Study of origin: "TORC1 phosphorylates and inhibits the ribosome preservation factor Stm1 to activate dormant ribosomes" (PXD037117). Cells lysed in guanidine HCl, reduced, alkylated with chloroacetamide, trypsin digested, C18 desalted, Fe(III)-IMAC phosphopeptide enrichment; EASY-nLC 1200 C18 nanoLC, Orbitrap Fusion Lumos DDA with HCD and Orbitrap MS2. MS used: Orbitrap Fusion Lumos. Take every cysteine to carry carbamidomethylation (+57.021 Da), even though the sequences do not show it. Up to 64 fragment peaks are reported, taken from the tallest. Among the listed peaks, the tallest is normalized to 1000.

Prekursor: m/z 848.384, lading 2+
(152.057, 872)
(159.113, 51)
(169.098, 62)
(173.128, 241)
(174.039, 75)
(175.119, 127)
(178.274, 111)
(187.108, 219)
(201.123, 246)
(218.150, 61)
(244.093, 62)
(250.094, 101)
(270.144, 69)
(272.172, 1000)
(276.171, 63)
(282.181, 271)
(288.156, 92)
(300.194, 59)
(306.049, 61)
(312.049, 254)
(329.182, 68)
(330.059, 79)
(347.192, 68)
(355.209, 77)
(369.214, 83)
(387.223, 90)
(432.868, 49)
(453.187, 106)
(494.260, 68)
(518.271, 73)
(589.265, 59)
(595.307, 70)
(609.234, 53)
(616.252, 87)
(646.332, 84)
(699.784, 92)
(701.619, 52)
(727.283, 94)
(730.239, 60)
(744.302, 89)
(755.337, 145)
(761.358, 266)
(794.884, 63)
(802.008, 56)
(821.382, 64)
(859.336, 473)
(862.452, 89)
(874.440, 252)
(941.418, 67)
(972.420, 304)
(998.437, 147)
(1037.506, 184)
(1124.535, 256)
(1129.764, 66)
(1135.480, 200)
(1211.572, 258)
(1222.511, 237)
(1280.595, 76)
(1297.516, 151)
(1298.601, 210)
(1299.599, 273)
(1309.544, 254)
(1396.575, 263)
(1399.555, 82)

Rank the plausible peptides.
VSLSSSYIDQYT(ph)PR [0.99]

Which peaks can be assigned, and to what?
- a2, 159.113
- b2-H2O, 169.098
- int. SL-CO, 173.128
- y1, 175.119
- b2, 187.108
- int. SL, 201.123
- int. DQ, 244.093
- int. SLS-H2O, 270.144
- y2, 272.172
- b3-H2O, 282.181
- int. SLS, 288.156
- b3, 300.194
- y3-H3PO4, 355.209
- b4-H2O, 369.214
- b4, 387.223
- y3, 453.187
- y4-H3PO4, 518.271
- y4, 616.252
- y5-H3PO4, 646.332
- y5-NH3, 727.283
- y5, 744.302
- y12²⁺, 755.337
- y6-H3PO4, 761.358
- y6, 859.336
- y7-H3PO4, 874.440
- y7, 972.420
- y8-H3PO4, 1037.506
- y9-H3PO4, 1124.535
- y8, 1135.480
- y10-H3PO4, 1211.572
- y9, 1222.511
- y11-H3PO4, 1298.601
- y11-H3PO4 iso1, 1299.599
- y10, 1309.544
- y11, 1396.575

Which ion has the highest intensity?
The peak at m/z 272.172 is y2: the last 2 residues (PR), charge 1+.

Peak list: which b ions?
b2, b3 and b4.

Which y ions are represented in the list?
y1, y2, y3, y4, y5, y6, y7, y8, y9, y10, y11 and y12.